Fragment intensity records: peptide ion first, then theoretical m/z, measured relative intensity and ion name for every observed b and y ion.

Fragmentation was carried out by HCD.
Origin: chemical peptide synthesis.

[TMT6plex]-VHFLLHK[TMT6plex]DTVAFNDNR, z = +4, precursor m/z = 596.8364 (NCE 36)
175.119 380 y1
233.652 190 b2^2+
289.162 951 y2
307.187 666 b3^2+
329.239 238 b1
363.729 380 b4^2+
404.189 48 y3
445.288 143 b7^3+
466.298 999 b2
483.631 380 b8^3+
488.800 143 b6^2+
515.937 95 y11^3+
517.313 285 b9^3+
518.232 143 y4
550.336 143 b10^3+
574.015 143 b11^3+
613.366 619 b3
665.300 238 y5
699.395 95 b14^3+
704.873 476 y10^2+
724.943 48 b8^2+
726.450 523 b4
736.337 571 y6
773.402 714 y11^2+
775.466 143 b9^2+
829.944 380 y12^2+
835.406 238 y7
839.534 380 b5
886.486 143 y13^2+
936.453 285 y8
1048.588 95 b14^2+
1051.480 238 y9

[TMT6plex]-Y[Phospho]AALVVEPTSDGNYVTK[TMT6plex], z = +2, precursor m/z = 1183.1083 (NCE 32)
376.276 360 y1
473.200 270 b1
477.323 440 y2
544.237 230 b2
576.392 200 y3
615.274 470 b3
655.843 30 y10^2+
728.358 859 b4
739.455 130 y4
827.427 999 b5
853.498 40 y5
910.520 629 y6
926.495 689 b6
1025.547 80 y7
1055.538 929 b7
1112.578 120 y8
1152.590 30 b8
1213.626 40 y9
1310.679 879 y10
1439.722 340 y11
1455.697 150 b11
1538.790 340 y12
1626.761 20 b13
1637.858 160 y13
1750.943 60 y14
1789.825 20 b14
1821.980 30 y15
1888.893 30 b15
1893.017 30 y16

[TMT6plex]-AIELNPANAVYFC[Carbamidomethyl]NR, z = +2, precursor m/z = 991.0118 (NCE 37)
175.119 240 y1
289.162 60 y2
301.207 789 b1
414.291 460 b2
449.193 60 y3
543.334 999 b3
596.261 100 y4
656.418 410 b4
759.324 140 y5
770.461 649 b5
858.393 60 y6
867.514 30 b6
929.430 80 y7
938.551 70 b7
1043.473 90 y8
1052.594 80 b8
1114.510 60 y9
1123.631 90 b9
1211.563 529 y10
1222.699 50 b10
1325.606 200 y11
1385.763 20 b11
1438.690 150 y12
1567.732 120 y13
1680.816 60 y14

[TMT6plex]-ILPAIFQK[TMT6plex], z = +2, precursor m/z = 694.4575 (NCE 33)
343.254 740 b1
376.276 222 y1
456.338 999 b2
466.792 74 y6^2+
504.334 148 y2
523.334 74 y7^2+
624.428 111 b4
651.403 259 y3
737.512 111 b5
764.487 74 y4
835.524 37 y5
884.581 37 b6
932.577 925 y6
1012.639 37 b7
1045.661 333 y7

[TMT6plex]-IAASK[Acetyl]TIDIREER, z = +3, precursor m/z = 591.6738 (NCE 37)
175.119 210 y1
295.156 20 y4^2+
304.162 250 y2
343.254 90 b1
351.698 999 y5^2+
409.212 10 y6^2+
414.291 80 b2
422.260 30 b6^2+
433.204 50 y3
465.754 10 y7^2+
485.328 120 b3
516.278 10 y8^2+
572.361 80 b4
592.858 30 b9^2+
601.330 10 y9^2+
644.846 20 y10^2+
670.909 20 b10^2+
680.365 30 y11^2+
702.389 70 y5
715.884 80 y12^2+
735.430 50 b11^2+
742.466 70 b5
799.951 50 b12^2+
817.416 10 y6
843.514 50 b6
956.598 10 b7
1071.625 150 b8

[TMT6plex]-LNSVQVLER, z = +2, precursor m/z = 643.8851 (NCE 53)
175.119 999 y1
304.162 120 y2
343.254 390 b1
417.246 70 y3
457.297 420 b2
544.329 789 b3
643.398 290 b4
771.456 200 b5
830.473 10 y7
944.516 20 y8

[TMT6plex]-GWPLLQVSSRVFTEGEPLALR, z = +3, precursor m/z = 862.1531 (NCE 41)
175.119 689 y1
287.192 699 b1
288.203 120 y2
359.240 90 y3
473.271 749 b2
569.377 999 y5
677.396 100 b10^2+
683.408 759 b4
694.388 40 y12^2+
698.420 40 y6
755.441 400 y7
781.420 30 y14^2+
796.492 460 b5
800.464 70 b12^2+
830.954 70 y15^2+
850.988 50 b13^2+
884.484 180 y8
894.984 80 y16^2+
915.509 100 b14^2+
924.550 300 b6
944.020 160 b15^2+
951.526 80 y17^2+
985.531 250 y9
1008.068 50 y18^2+
1008.541 569 b16^2+
1023.619 90 b7
1056.594 340 y19^2+
1110.651 50 b8
1113.610 40 b18^2+
1132.600 330 y10
1149.634 80 y20^2+
1197.683 40 b9
1205.670 100 b20^2+
1231.668 210 y11